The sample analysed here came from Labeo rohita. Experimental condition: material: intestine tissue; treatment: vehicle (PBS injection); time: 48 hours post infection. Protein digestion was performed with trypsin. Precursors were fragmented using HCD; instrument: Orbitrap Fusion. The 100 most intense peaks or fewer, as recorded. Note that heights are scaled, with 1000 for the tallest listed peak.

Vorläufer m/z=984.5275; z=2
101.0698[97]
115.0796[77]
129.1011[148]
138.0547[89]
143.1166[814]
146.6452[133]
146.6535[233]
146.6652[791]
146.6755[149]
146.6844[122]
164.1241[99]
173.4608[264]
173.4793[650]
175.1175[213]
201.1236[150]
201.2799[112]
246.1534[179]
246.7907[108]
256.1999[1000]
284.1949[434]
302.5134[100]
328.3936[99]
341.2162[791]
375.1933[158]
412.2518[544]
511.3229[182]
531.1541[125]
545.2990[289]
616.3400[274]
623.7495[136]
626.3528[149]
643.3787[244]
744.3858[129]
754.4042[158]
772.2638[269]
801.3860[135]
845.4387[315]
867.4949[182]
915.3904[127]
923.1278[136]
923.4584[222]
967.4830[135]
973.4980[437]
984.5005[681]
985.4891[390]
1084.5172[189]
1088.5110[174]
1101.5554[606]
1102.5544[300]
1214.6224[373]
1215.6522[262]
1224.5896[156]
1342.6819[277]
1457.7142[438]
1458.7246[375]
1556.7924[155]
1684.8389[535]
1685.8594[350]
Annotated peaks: 175.1175 = y1 +R, 246.1534 = y2 +A, 375.1933 = y3 +E, 545.2990 = y5 +GL, 616.3400 = y6 +A, 744.3858 = y7 +Q, 845.4387 = y8 +T, 973.4980 = y9 +Q, 1101.5554 = y10 +Q, 1214.6224 = y11 +I, 1342.6819 = y12 +Q, 1457.7142 = y13 +D, 1556.7924 = y14 +V, 1684.8389 = y16 +GA, 284.1949 = b2 +(+57.02)-II, 341.2162 = b3 +G, 412.2518 = b4 +A, 511.3229 = b5 +V, 626.3528 = b6 +D, 754.4042 = b7 +Q, 867.4949 = b8 +I, 1084.5172 = y10-NH3, 143.1166 = a1, 256.1999 = a2, 101.0698 = imm. Q, 1102.5544 = y10 isotope, 1458.7246 = y13 isotope
Hits: {"(+57.02)-IIGAVDQIQQTQAGLEAR": "more likely than not, 65%", "something unlisted": "less likely, 35%"}
Observed mass: 1967.040 Da